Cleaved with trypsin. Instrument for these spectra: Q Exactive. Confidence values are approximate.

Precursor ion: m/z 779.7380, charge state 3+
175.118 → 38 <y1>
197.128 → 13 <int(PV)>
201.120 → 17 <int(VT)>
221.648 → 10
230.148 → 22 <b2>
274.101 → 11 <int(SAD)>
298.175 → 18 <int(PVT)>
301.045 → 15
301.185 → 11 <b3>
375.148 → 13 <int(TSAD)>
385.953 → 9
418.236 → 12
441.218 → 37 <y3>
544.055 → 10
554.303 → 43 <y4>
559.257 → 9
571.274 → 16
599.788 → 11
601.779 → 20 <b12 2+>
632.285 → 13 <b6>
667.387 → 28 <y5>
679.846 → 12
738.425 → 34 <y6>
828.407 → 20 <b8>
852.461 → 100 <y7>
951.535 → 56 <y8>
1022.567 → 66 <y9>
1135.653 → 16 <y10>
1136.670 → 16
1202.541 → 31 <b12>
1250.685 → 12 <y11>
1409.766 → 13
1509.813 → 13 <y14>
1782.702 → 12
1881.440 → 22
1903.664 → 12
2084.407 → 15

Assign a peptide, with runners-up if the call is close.
TKADESPVTSADLAVNAILHER, 99%

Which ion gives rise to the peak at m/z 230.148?
The m/z 230.148 peak is b2, meaning the first 2 residues (TK), charge 1+.

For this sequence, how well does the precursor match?
Using the theoretical m/z of 779.7397, one obtains an error of -2.2 ppm.